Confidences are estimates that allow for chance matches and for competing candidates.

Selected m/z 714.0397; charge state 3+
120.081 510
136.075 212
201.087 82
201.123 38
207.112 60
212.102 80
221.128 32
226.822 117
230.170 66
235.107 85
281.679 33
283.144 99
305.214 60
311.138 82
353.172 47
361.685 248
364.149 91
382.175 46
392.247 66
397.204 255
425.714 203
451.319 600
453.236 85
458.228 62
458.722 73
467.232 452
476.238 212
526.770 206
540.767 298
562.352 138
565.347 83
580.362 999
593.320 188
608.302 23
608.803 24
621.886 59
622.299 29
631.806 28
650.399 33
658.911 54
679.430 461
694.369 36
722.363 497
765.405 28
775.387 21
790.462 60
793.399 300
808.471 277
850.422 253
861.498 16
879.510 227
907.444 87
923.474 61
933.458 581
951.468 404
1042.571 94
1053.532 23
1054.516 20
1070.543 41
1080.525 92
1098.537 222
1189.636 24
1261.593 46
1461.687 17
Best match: [TMTpro]-SSNEAGTFYAEVEK[TMTpro] - 0.99
Mods: a TMTpro tag on the N-terminus and a TMTpro tag on K14
Elemental formula: C82[13C]14H148N18[15N]4O32
Theoretical neutral mass: 2139.0981 Da
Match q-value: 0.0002
Neutral mass: 2139.097 Da
Annotation: 120.081 imm(F), 136.075 imm(Y), 201.087 int. EA, 207.112 int. YA-CO, 235.107 int. YA, 281.679 y2-H2O 2+, 283.144 int. FY-CO, 305.214 intact tag, 311.138 int. FY, 364.149 int. YAE, 382.175 int. FYA, 392.247 b1, 451.319 y1, 562.352 y2-H2O, 580.362 y2, 593.320 b3, 679.430 y3, 694.369 a4, 722.363 b4, 765.405 a5, 775.387 b5-H2O, 790.462 y4-H2O, 793.399 b5, 808.471 y4, 850.422 b6, 861.498 y5-H2O, 879.510 y5, 923.474 a7, 933.458 b7-H2O, 951.468 b7, 1042.571 y6, 1070.543 a8, 1080.525 b8-H2O, 1098.537 b8, 1189.636 y7, 1261.593 b9, 1461.687 b11

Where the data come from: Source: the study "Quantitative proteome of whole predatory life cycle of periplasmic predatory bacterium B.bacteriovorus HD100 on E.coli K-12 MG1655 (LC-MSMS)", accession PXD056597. In terms of species, the sample is from Bdellovibrio bacteriovorus HD100. Sample details: strain: HD100 and K-12 MG1655; material: cell pellet; genotype: wild type; medium: Ca/HEPES buffer. The digesting enzyme was trypsin. Instrument: Orbitrap Fusion Lumos.